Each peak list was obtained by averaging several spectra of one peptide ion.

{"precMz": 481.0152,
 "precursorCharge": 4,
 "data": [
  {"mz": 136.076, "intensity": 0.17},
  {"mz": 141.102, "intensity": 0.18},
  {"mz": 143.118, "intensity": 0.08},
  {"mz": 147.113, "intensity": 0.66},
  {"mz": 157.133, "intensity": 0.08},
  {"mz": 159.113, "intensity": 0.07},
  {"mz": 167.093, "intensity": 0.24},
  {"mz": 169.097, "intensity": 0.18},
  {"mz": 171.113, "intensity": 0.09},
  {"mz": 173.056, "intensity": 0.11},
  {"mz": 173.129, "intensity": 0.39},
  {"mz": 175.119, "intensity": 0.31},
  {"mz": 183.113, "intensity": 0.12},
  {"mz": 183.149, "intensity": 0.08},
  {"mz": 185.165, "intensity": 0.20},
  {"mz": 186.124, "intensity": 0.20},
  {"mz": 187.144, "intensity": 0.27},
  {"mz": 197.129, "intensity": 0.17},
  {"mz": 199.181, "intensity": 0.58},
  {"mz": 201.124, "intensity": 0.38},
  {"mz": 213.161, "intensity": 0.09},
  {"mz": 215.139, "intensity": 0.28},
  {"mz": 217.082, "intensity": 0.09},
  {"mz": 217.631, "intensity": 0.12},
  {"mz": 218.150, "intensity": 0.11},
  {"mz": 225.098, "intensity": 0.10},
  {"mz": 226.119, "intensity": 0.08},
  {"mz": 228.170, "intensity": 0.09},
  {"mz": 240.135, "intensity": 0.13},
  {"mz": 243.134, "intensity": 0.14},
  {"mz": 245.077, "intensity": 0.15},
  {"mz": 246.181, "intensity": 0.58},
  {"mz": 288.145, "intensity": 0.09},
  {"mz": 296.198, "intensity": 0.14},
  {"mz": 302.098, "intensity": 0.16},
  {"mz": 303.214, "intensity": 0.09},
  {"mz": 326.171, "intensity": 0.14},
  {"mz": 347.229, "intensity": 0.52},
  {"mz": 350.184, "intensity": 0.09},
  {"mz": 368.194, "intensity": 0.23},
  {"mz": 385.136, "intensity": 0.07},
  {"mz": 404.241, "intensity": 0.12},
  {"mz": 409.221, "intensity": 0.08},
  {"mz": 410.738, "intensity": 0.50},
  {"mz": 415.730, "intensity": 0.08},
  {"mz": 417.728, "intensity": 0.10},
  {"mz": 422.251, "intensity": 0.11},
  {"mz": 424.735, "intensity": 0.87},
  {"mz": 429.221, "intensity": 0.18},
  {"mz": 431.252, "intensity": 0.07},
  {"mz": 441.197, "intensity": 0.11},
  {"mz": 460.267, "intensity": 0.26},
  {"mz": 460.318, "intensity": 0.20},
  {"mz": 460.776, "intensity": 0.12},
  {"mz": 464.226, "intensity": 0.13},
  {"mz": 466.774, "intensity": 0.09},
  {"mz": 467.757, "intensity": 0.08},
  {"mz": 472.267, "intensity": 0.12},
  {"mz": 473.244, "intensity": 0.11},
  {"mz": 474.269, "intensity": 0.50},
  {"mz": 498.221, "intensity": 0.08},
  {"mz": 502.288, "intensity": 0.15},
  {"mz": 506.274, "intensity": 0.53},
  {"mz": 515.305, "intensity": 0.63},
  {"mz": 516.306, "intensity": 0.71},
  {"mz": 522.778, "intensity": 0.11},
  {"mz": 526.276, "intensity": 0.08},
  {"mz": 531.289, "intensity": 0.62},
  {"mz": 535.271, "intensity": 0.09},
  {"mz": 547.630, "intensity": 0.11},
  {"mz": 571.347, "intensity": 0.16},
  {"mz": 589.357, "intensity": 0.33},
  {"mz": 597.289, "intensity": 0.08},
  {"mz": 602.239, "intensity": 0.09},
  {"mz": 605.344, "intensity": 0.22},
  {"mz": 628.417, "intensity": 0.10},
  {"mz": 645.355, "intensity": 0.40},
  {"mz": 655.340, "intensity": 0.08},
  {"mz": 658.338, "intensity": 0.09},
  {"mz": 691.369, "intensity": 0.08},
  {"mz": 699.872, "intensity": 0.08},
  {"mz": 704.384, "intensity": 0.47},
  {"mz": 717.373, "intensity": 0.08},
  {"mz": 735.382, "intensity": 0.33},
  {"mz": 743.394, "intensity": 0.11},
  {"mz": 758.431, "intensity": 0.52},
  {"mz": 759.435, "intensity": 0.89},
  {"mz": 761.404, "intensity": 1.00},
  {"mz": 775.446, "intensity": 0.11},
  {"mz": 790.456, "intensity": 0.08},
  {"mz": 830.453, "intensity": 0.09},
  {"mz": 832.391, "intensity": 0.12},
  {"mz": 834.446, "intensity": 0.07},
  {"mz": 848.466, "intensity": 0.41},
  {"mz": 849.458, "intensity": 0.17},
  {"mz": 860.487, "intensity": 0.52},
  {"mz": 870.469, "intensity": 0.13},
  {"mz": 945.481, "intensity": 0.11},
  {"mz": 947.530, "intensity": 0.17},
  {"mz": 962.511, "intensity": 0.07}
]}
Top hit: VKHPS[Carbamidomethyl]EIVNVGDEITVK (0.99)
PTMs: carbamidomethylation on S5
Molecular formula: C84H141N23O28
Matched intensity: 36%
Taxon: Escherichia coli
Residues the ladder does not order: V1-K2, H3-E6
Annotation: y1 = 147.11, y2 = 246.18, y3 = 347.23, y4 = 460.32, y5 = 589.36, y6 = 704.38, y7 = 761.40, b2 = 228.17, b6 = 735.38, b6++ = 368.19, b7 = 848.47, b7++ = 424.74, b8 = 947.53, b8++ = 474.27, b9++ = 531.29, y5-H2O = 571.35, y7-H2O = 743.39, b6-H2O = 717.37, b7-H2O = 830.45, b7-H2O++ = 415.73, b9-NH3++ = 522.78, int. GDE = 302.10, b7 isotope = 849.46

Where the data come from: The origin of the sample is Escherichia coli. Ions fragmented via HCD.